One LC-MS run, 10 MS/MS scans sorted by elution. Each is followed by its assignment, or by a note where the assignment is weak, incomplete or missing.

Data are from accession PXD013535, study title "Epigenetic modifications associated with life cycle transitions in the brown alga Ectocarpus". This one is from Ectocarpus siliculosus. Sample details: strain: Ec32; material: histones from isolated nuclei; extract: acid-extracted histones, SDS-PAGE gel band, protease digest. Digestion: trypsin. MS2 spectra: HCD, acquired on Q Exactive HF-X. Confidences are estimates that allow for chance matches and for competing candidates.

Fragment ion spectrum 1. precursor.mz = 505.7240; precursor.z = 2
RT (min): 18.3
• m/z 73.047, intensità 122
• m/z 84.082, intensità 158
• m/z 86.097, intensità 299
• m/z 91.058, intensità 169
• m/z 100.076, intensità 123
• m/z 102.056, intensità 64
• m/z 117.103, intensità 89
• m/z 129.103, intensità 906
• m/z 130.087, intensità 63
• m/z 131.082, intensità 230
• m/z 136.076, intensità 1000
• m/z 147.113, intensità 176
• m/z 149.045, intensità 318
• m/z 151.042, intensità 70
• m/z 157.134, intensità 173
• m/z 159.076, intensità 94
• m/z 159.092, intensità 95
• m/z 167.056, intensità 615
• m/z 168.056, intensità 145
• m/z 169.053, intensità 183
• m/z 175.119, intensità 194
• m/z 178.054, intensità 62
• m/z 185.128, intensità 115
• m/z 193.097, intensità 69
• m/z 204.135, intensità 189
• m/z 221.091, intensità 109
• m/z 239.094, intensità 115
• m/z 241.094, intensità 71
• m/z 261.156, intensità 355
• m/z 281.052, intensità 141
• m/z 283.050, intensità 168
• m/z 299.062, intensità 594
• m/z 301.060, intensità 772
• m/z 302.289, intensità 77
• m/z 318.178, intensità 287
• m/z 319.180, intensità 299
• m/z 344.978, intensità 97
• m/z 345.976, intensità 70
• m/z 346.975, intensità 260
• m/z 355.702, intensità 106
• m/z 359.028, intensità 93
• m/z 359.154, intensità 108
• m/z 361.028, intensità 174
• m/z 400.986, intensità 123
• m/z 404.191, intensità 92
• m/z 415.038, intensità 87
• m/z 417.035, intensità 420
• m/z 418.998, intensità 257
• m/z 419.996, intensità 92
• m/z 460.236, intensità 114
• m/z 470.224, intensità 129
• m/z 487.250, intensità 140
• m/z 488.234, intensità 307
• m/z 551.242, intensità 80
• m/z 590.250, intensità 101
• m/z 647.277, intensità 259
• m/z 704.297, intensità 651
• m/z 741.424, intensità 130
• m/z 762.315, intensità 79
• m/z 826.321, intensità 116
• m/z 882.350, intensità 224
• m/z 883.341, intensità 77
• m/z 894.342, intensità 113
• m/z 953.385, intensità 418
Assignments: {"175.119": "y1 +R", "826.321": "y6", "185.128": "b2 +IA", "762.315": "y6-CH4SO", "157.134": "a2", "86.097": "imm(L/I)", "102.056": "imm(E)"}
Assignment: IASEC[Carbamidomethyl]M[Oxidation]QR (confidence 80%) / other (confidence 20%)
Another precursor seems to contribute: SGYGGGEGGDR, 2+, precursor 506.21. Ions: y4 404.191, y6 590.250, y7 647.277, y8 704.297

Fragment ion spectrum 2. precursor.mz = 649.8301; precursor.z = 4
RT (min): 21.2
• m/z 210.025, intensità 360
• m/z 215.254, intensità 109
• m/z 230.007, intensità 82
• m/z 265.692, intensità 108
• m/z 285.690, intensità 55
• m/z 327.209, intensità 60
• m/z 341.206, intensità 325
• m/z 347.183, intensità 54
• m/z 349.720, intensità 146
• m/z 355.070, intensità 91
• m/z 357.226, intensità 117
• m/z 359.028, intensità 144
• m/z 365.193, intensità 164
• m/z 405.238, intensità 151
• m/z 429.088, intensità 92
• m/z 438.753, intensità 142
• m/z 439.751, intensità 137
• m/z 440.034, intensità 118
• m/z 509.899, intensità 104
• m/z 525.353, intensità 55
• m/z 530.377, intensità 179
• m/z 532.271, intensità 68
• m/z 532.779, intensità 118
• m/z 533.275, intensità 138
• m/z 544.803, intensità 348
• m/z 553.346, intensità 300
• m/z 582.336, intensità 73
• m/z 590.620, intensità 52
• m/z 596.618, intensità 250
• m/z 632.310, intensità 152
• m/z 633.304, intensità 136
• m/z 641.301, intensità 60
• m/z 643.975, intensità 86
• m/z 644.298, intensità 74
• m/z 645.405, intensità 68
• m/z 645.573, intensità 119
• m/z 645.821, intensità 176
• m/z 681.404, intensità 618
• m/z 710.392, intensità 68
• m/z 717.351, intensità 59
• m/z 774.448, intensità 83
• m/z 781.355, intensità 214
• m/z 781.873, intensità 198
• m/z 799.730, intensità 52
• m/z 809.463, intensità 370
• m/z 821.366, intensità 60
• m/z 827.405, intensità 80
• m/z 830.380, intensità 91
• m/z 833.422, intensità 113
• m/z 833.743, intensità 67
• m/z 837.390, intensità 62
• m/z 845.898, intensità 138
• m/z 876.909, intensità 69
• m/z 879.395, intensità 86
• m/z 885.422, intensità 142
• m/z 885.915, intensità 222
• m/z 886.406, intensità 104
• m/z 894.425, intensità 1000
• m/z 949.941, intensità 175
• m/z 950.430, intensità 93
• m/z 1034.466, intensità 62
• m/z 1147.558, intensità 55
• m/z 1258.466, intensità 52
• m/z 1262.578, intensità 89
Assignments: {"530.377": "y4", "265.692": "y4++", "645.405": "y5 +D", "774.448": "y6 +E", "1147.558": "y9 +DEE", "1262.578": "y10 +D", "845.898": "y14++", "894.425": "y15++ +P", "596.618": "y15+++", "357.226": "b3 +VTR", "553.346": "b5 +PV", "681.404": "b6 +Q", "341.206": "b6++", "809.463": "b7 +Q", "405.238": "b7++", "837.390": "y14-NH3++", "885.422": "y15-H2O++", "885.915": "y15-NH3++", "949.941": "y16-NH3++", "525.353": "a5", "645.573": "precursor-NH3++++", "645.821": "precursor-NH3++++ M+1"}
Assignment: VTRPVQQPEGNKDDEEEDVRKK (confidence 90%)
Order not shown by the fragments: V1-R3, P4-V5, E9-K12, D14-E16, V19-K22

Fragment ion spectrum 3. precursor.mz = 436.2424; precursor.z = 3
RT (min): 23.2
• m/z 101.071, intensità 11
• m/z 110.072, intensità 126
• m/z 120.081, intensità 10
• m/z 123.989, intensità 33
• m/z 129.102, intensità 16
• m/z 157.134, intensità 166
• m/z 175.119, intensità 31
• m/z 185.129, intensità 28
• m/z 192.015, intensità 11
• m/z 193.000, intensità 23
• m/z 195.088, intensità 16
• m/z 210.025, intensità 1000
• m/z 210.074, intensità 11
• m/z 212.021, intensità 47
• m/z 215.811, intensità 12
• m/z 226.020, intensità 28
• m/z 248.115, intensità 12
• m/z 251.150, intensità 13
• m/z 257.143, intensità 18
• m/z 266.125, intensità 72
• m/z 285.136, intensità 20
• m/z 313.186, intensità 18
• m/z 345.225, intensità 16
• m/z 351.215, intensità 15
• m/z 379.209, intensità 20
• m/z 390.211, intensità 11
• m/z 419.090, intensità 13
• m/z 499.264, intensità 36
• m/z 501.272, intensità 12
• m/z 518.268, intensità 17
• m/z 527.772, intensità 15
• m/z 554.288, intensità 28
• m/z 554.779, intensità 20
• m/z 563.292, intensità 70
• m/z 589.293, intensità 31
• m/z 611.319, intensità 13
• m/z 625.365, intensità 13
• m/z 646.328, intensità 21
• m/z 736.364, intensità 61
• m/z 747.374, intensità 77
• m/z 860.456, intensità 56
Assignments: {"625.365": "y7", "313.186": "y7++", "611.319": "b7", "390.211": "b9++ +AP", "129.102": "y1-H2O"}
Assignment: KGPAADAAPPAAAAK (confidence 60%) / other (confidence 40%)

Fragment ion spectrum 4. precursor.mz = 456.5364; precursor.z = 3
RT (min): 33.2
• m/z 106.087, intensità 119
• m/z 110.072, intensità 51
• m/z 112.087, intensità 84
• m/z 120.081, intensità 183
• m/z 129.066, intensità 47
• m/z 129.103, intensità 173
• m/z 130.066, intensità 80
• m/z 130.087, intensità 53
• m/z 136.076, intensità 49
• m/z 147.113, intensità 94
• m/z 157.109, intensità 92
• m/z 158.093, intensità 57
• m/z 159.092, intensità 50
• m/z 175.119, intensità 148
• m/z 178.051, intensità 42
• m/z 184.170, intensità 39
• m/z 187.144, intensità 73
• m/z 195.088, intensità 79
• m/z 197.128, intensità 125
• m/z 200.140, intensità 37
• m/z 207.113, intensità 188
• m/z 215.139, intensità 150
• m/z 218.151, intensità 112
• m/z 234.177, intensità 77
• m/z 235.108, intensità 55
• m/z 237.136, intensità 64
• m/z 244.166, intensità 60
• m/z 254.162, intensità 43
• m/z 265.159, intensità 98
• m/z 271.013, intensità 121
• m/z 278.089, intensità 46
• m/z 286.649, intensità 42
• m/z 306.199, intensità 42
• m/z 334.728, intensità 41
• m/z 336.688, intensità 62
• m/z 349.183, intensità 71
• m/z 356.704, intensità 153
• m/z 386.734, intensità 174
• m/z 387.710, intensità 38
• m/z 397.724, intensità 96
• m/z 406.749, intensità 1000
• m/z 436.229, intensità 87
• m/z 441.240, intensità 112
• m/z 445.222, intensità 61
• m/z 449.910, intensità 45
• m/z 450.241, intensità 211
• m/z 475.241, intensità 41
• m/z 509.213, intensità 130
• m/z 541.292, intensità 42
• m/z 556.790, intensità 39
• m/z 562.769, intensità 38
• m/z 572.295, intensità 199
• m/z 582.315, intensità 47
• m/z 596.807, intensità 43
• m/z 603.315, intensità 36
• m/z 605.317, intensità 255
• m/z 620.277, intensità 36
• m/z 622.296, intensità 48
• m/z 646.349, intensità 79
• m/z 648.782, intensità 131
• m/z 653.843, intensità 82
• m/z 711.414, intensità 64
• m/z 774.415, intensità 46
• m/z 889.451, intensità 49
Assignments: {"175.119": "y1 +R", "349.183": "y3 +SS", "509.213": "y4 +C[Carbamidomethyl]", "622.296": "y5 +L", "620.277": "y9++", "648.782": "y10++ +G", "129.066": "b2 +AG", "157.109": "y1-H2O", "158.093": "y1-NH3", "112.087": "imm(R-NH3)", "159.092": "imm(W)"}
Assignment: AGDRWC[Carbamidomethyl]LC[Carbamidomethyl]SSR (confidence 90%)
Order not shown by the fragments: D3-C6

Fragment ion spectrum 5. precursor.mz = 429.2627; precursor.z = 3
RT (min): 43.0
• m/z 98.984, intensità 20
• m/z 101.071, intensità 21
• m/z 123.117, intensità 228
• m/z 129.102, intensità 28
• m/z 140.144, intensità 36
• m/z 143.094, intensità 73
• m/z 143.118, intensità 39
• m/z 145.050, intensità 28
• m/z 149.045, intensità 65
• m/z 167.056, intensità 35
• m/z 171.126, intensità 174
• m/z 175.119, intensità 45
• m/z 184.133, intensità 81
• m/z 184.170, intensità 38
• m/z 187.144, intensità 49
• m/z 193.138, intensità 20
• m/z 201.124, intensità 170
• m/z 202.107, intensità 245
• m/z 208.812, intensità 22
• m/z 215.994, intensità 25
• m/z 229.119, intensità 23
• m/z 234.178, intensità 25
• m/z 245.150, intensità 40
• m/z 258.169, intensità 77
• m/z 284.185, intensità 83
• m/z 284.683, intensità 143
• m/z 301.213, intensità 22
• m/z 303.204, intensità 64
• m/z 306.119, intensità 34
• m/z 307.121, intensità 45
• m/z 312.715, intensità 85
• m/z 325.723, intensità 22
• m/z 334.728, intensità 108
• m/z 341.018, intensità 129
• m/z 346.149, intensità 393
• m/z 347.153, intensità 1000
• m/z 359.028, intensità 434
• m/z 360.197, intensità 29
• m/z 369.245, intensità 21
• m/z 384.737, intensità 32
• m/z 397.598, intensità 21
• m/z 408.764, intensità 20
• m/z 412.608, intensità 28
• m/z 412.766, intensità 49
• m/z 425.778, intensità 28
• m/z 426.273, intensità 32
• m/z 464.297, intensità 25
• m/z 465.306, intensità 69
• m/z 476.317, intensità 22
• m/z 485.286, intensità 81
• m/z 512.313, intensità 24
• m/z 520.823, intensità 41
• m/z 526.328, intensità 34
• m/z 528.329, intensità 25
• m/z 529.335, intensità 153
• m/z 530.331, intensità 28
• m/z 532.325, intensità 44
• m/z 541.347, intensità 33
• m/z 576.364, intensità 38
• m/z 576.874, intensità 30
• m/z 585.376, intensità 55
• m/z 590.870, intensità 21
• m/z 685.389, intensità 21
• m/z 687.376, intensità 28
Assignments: {"175.119": "y1 +R", "532.325": "y4 +PIF", "408.764": "y6++ +RK", "465.306": "y7++ +L", "529.335": "y8++ +Q", "229.119": "b2 +DL", "520.823": "y8-NH3++", "201.124": "a2", "101.071": "imm(Q)"}
Assignment: DLQLRKPIFR (confidence 90%)
Order not shown by the fragments: D1-L2, R5-K6, P7-F9

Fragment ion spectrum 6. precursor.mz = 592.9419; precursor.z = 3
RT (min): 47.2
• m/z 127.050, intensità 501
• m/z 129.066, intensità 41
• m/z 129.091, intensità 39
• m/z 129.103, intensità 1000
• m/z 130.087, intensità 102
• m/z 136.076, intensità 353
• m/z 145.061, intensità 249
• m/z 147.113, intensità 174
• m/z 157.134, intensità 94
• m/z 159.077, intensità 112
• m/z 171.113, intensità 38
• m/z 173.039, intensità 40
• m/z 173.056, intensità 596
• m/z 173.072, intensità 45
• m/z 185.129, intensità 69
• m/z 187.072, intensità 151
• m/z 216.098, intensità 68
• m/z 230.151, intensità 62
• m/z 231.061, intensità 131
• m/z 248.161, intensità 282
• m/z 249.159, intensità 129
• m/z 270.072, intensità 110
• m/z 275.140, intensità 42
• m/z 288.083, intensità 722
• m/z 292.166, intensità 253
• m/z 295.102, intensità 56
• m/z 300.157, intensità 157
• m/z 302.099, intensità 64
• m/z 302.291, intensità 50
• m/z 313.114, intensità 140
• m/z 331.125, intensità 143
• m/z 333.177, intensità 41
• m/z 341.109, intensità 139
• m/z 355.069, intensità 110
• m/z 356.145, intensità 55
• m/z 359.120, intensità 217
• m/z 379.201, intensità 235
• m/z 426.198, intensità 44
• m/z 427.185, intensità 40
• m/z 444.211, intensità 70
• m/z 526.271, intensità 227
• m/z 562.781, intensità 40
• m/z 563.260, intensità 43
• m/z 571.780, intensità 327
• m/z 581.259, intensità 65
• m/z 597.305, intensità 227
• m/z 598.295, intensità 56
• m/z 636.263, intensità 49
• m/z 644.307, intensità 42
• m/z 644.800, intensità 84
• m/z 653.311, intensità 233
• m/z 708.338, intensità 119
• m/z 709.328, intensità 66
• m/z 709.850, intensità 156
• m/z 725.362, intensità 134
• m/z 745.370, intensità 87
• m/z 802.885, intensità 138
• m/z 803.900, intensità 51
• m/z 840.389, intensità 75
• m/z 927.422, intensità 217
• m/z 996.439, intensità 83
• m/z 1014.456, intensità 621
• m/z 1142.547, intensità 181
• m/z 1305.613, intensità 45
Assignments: {"147.113": "y1 +K", "248.161": "y2 +T", "379.201": "y3 +M", "526.271": "y4 +F", "597.305": "y5 +A", "725.362": "y6 +Q", "840.389": "y7 +D", "927.422": "y8 +S", "1014.456": "y9 +S", "1142.547": "y10 +K", "571.780": "y10++", "1305.613": "y11 +Y", "653.311": "y11++", "709.850": "y12++ +L", "745.370": "y13++ +A", "802.885": "y14++ +D", "173.056": "b2 +GD", "288.083": "b3 +D", "359.120": "b4 +A", "129.103": "y1-H2O", "130.087": "y1-NH3", "230.151": "y2-H2O", "708.338": "y6-NH3", "996.439": "y9-H2O", "563.260": "y10-NH3++", "644.307": "y11-H2O++", "644.800": "y11-NH3++", "270.072": "b3-H2O", "341.109": "b4-H2O", "145.061": "a2", "331.125": "a4", "157.134": "internal AL-CO", "159.077": "internal DA-CO", "185.129": "internal AL", "187.072": "internal DA", "231.061": "internal DD", "292.166": "internal YK", "300.157": "internal DAL", "302.099": "internal DDA", "136.076": "imm(Y)"}
Assignment: GDDALYKSSDQAFMTK (confidence 99%)
Order not shown by the fragments: G1-D2

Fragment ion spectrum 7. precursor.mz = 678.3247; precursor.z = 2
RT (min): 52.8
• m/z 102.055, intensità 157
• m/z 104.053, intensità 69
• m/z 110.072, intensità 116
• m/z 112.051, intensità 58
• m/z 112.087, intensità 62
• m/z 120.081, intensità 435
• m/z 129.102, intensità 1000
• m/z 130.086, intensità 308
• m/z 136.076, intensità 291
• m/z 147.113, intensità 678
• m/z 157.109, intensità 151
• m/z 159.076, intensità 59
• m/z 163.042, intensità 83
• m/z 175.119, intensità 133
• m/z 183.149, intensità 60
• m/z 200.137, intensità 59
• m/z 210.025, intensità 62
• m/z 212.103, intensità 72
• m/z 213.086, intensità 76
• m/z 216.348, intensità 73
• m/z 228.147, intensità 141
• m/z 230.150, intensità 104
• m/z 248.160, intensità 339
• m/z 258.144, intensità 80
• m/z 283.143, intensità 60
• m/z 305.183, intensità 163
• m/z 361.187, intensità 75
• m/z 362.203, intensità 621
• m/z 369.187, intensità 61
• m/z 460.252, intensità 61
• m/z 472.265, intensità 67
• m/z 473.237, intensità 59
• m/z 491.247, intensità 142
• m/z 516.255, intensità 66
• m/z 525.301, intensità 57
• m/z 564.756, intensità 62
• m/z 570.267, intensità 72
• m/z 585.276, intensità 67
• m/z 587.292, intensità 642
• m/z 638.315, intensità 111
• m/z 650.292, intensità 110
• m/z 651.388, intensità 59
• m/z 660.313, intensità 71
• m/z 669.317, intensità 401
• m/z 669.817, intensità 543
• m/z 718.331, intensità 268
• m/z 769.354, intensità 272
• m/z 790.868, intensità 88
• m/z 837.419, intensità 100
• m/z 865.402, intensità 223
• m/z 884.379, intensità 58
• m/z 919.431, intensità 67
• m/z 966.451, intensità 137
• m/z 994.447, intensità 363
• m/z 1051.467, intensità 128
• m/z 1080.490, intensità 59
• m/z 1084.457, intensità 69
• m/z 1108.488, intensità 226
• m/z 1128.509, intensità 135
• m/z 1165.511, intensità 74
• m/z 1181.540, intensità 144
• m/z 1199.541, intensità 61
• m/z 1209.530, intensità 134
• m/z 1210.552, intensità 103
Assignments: {"147.113": "y1 +K", "248.160": "y2 +T", "305.183": "y3 +G", "362.203": "y4 +G", "491.247": "y5 +E", "638.315": "y6 +F", "769.354": "y7 +M", "884.379": "y8 +D", "1128.509": "y10 +PF", "564.756": "y10++", "1199.541": "y11 +A", "228.147": "b2 +RA", "472.265": "b4 +PF", "587.292": "b5 +D", "718.331": "b6 +M", "865.402": "b7 +F", "994.447": "b8 +E", "1051.467": "b9 +G", "1108.488": "b10 +G", "1209.530": "b11 +T", "129.102": "y1-H2O", "130.086": "y1-NH3", "230.150": "y2-H2O", "473.237": "y5-H2O", "1181.540": "y11-H2O", "570.267": "b5-NH3", "966.451": "a8", "1080.490": "a10", "669.317": "precursor-H2O++", "669.817": "precursor-NH3++", "159.076": "internal GT", "102.055": "imm(E)", "104.053": "imm(M)", "112.087": "imm(R-NH3)", "120.081": "imm(F)"}
Assignment: RAPFDMFEGGTK (confidence 99%)
Order not shown by the fragments: P3-F4

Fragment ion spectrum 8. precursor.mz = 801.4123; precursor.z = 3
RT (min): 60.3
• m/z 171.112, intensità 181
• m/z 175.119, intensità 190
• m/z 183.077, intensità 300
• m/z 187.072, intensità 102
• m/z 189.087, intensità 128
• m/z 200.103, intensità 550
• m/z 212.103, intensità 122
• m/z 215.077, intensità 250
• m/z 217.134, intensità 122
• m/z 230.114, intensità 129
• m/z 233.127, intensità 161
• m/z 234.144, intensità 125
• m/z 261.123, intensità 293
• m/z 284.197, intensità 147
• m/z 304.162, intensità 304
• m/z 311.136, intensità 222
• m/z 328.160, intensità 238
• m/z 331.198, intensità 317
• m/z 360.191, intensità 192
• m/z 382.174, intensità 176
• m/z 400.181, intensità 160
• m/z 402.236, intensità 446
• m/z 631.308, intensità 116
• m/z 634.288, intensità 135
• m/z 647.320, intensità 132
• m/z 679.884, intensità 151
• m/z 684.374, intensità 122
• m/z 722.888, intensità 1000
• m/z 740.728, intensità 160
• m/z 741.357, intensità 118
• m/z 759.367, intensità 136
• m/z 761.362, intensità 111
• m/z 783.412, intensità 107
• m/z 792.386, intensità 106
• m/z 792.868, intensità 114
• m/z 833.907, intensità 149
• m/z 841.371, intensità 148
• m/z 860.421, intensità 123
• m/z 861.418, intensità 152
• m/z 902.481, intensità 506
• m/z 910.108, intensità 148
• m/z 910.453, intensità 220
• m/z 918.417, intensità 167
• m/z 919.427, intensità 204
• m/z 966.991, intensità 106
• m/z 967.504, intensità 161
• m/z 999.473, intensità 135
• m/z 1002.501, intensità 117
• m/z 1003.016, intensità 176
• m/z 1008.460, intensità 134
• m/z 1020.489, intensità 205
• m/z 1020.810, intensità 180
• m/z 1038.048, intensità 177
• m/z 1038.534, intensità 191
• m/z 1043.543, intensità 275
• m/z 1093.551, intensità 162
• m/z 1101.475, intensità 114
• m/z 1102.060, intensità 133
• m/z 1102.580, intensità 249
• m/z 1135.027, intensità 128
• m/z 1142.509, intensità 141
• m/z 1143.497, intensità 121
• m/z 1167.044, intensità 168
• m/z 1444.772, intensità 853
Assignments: {"234.144": "y2 +SK", "402.236": "y4 +PA", "1444.772": "y13", "722.888": "y13++", "902.481": "y16++ +PYV", "966.991": "y17++ +E", "1038.048": "y19++ +AA", "1102.060": "y20++ +Q", "200.103": "b2 +AQ", "328.160": "b3 +Q", "1093.551": "y20-NH3++", "183.077": "b2-NH3", "311.136": "b3-NH3", "382.174": "b4-NH3", "841.371": "b8-H2O", "233.127": "internal PY-CO", "261.123": "internal PY", "360.191": "internal PYV", "400.181": "internal QAAE"}
Assignment: AQQAAEPYVPPKLESYVEPASK (confidence 90%)
Order not shown by the fragments: A1-Q2, P7-V9, P10-E18, P19-A20, S21-K22

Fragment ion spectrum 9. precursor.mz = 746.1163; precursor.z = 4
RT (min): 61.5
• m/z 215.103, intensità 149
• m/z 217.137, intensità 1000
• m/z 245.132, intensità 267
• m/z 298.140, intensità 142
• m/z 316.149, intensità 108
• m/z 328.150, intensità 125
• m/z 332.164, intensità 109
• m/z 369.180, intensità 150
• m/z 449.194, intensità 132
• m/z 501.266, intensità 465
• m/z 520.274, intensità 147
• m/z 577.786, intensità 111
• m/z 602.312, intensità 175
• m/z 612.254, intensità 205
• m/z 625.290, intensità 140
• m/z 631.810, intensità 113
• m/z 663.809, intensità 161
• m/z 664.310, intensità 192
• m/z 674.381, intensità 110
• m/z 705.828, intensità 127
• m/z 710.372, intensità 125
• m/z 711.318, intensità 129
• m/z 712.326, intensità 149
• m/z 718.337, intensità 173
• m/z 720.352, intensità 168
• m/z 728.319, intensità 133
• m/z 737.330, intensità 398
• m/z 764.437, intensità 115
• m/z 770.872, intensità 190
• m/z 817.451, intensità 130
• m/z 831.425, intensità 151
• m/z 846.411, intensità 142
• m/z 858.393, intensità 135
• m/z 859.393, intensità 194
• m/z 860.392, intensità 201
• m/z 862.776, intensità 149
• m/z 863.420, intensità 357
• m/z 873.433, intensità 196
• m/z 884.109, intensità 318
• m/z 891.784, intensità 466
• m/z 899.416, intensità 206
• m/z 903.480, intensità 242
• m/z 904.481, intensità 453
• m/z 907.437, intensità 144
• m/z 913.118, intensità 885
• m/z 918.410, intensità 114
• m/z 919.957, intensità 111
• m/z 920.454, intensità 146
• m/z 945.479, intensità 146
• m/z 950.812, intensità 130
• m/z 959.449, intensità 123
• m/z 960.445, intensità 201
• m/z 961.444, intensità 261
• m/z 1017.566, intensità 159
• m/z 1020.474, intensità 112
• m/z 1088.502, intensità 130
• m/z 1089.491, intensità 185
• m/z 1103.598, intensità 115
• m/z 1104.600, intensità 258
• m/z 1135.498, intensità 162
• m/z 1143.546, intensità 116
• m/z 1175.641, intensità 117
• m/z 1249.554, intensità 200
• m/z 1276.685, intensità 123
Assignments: {"520.274": "y8++", "577.786": "y9++ +D", "663.809": "y11++ +GD", "720.352": "y12++ +L", "770.872": "y13++ +T", "863.420": "y15++ +GQ", "919.957": "y16++ +I", "884.109": "y23+++", "913.118": "y24+++ +S", "950.812": "y25+++ +I", "245.132": "b2 +MI", "332.164": "b3 +S", "1143.546": "b10", "631.810": "y11-CH4SO++", "217.137": "a2", "664.310": "y11++ M+1", "920.454": "y16++ M+1"}
Assignment: MISPTNREVDIGQTLGDDEYIGM[Oxidation]VRR (confidence 90%)
Order not shown by the fragments: P4-D10, G12-Q13, G16-D17, E19-R26
Another precursor seems to contribute: DVTASLSTLTPEQK, 2+, precursor 745.39. Ions: b2 215.103, b3 316.149, y4 501.266, y5 602.312, y8 903.480, y10 1103.598

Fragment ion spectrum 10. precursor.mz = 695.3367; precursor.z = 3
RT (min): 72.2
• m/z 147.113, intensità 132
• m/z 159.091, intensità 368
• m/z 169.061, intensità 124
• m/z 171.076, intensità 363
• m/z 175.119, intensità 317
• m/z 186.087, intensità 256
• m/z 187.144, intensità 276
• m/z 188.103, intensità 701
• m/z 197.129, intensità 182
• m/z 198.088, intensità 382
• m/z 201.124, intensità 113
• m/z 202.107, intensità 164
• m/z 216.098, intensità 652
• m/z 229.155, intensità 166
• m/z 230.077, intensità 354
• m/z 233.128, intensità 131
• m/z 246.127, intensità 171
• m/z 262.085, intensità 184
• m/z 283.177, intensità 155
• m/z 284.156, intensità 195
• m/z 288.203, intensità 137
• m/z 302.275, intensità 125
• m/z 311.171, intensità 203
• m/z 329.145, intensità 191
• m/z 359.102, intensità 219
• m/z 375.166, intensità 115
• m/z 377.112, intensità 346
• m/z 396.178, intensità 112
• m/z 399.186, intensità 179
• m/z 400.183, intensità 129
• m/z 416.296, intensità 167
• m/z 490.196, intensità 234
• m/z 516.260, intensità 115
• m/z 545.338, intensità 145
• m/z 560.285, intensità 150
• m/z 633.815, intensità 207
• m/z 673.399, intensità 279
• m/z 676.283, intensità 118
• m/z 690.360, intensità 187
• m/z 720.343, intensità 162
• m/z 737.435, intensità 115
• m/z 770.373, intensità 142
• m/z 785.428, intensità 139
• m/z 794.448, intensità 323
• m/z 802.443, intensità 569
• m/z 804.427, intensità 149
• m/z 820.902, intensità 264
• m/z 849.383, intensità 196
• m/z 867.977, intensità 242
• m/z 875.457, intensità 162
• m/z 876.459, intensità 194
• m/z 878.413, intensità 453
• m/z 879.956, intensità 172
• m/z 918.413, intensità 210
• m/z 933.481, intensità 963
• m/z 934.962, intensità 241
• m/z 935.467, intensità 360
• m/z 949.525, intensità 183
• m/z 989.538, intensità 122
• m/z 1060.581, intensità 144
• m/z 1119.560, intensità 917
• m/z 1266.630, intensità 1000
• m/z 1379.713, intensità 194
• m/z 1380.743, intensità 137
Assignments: {"175.119": "y1 +R", "288.203": "y2 +L", "416.296": "y3 +K", "545.338": "y4 +E", "673.399": "y5 +Q", "802.443": "y6 +E", "933.481": "y7 +M", "1119.560": "y8 +W", "560.285": "y8++", "1266.630": "y9 +F", "633.815": "y9++", "1379.713": "y10 +I", "690.360": "y10++", "770.373": "y11++ +C[Carbamidomethyl]", "820.902": "y12++ +T", "878.413": "y13++ +D", "934.962": "y14++ +I", "216.098": "b2 +NT", "198.088": "b2-H2O", "311.171": "b3-H2O", "188.103": "a2", "262.085": "internal TC[Carbamidomethyl]", "359.102": "internal DTC[Carbamidomethyl]-H2O", "375.166": "internal TC[Carbamidomethyl]I", "377.112": "internal DTC[Carbamidomethyl]", "490.196": "internal IDTC[Carbamidomethyl]", "159.091": "imm(W)", "935.467": "y14++ M+1"}
Assignment: NTIDTC[Carbamidomethyl]IFWMEQEKLR (confidence 99%)
Order not shown by the fragments: N1-T2